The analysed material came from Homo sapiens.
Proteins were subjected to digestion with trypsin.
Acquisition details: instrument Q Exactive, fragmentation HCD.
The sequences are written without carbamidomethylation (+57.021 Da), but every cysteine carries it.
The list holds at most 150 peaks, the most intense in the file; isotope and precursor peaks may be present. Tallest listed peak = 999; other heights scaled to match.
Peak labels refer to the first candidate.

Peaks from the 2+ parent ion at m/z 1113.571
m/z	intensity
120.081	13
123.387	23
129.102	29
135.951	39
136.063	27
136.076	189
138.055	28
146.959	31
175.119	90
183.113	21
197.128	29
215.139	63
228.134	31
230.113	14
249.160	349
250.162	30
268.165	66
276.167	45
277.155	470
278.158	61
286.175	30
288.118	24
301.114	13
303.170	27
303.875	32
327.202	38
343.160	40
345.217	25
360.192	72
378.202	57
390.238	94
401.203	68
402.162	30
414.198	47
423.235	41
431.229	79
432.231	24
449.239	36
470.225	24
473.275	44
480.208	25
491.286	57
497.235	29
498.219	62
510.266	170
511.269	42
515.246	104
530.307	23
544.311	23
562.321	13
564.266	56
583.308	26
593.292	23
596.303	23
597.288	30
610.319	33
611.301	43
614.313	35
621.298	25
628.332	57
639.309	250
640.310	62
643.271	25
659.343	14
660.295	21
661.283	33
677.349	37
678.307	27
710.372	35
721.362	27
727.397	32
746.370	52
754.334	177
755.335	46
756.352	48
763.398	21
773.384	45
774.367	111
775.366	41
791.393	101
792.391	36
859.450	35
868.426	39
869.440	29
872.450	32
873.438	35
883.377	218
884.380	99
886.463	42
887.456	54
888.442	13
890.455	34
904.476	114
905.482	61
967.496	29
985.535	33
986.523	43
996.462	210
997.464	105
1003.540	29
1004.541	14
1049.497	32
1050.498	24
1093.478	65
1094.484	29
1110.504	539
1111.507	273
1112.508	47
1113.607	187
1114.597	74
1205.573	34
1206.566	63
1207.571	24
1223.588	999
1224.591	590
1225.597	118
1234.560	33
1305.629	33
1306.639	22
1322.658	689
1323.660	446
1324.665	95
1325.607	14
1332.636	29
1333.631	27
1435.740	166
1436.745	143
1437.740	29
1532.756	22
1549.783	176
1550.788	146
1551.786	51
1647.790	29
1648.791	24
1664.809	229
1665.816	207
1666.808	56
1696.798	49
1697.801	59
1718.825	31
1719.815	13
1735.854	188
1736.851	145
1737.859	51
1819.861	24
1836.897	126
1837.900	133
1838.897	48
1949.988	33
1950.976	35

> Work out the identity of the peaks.
175.12	y1
276.17	y2
423.24	y3
510.27	y4
639.31	y5
754.33	y6
883.38	y7
996.46	y8
1110.50	y9
1223.59	y10
1322.66	y11
1435.74	y12
1549.78	y13
1664.81	y14
1735.85	y15
868.43	y15 2+
1836.90	y16
1949.99	y17
277.16	b2
390.24	b3
491.29	b4
562.32	b5
677.35	b6
791.39	b7
904.48	b8
1003.54	b9
621.30	y5-H2O
1093.48	y9-NH3
1205.57	y10-H2O
1206.57	y10-NH3
1305.63	y11-NH3
1532.76	y13-NH3
1647.79	y14-NH3
1718.83	y15-NH3
1819.86	y16-NH3
473.28	b4-H2O
544.31	b5-H2O
659.34	b6-H2O
773.38	b7-H2O
774.37	b7-NH3
886.46	b8-H2O
887.46	b8-NH3
985.54	b9-H2O
986.52	b9-NH3
249.16	a2
763.40	a7
197.13	internal LT-H2O
215.14	internal LT
228.13	internal NL
268.17	internal LTA-H2O
286.18	internal LTA
288.12	internal TAD
301.11	internal ADN
327.20	internal NLV
343.16	internal DNL
360.19	internal YLT-H2O
378.20	internal YLT
401.20	internal LTAD
402.16	internal TADN
414.20	internal ADNL
449.24	internal YLTA
120.08	immonium F
136.08	immonium Y
250.16	a2 iso1
278.16	b2 iso1
511.27	y4 iso1
640.31	y5 iso1
755.34	y6 iso1
775.37	b7-NH3 iso1
792.39	b7 iso1
884.38	y7 iso1
905.48	b8 iso1
997.46	y8 iso1
1004.54	b9 iso1
1094.48	y9-NH3 iso1
1111.51	y9 iso1
1112.51	y9 iso2
1207.57	y10-NH3 iso1
1224.59	y10 iso1
1225.60	y10 iso2
1306.64	y11-NH3 iso1
1323.66	y11 iso1
1324.67	y11 iso2
1436.75	y12 iso1
1437.74	y12 iso2
1550.79	y13 iso1
1551.79	y13 iso2
1648.79	y14-NH3 iso1
1665.82	y14 iso1
1666.81	y14 iso2
1719.82	y15-NH3 iso1
1736.85	y15 iso1
1737.86	y15 iso2
1837.90	y16 iso1
1838.90	y16 iso2
1950.98	y17 iso1

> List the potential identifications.
  IYLTADNLVLNLQ[Deamidated]DESFTR, 99%

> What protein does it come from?
Prohibitin-2 (PHB2, Q99623), residues 271 to 289.

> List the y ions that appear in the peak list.
y1, y2, y3, y4, y5, y6, y7, y8, y9, y10, y11, y12, y13, y14, y15, y16 and y17.

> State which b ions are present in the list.
b2, b3, b4, b5, b6, b7, b8 and b9.

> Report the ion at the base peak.
Assignment for m/z 1223.588: y10, i.e. the last 10 residues (LNLQDESFTR), charge 1+.